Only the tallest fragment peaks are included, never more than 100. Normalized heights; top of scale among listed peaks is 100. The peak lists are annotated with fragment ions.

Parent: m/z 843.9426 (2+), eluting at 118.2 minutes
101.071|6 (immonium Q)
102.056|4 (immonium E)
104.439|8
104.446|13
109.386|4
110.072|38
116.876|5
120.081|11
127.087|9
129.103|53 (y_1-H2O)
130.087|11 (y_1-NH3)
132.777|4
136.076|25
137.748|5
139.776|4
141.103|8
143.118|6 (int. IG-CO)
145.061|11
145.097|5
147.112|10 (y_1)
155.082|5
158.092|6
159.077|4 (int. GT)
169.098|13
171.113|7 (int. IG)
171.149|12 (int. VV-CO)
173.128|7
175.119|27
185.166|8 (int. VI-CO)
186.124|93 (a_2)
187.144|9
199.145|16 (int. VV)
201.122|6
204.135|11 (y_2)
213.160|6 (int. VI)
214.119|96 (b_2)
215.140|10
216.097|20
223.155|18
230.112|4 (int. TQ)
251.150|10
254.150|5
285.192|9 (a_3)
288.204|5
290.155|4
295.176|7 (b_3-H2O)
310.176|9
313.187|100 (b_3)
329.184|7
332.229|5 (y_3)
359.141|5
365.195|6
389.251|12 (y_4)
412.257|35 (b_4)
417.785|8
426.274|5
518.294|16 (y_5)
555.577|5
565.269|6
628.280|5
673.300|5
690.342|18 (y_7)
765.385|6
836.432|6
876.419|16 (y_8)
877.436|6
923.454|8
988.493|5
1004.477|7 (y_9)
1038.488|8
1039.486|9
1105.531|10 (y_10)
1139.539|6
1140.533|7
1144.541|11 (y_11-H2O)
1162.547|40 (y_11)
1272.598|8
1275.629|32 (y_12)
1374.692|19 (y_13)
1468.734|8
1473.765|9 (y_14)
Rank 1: NVVVIGTQWGDEGKGK (very high)
PTMs: none
Molecular formula: C74H119N21O24
Theoretical neutral mass: 1685.8737 Da
Share of listed intensity explained: 62%
Cleavages seen: 13 of 15
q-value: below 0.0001
Stretches of unproven order: N1-V2, G10-D11

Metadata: The biological source of the sample is Bordetella bronchiseptica. Sample conditions: material: cells; medium: Stainer-Scholte medium. The sample was digested using trypsin. The instrument was Q Exactive.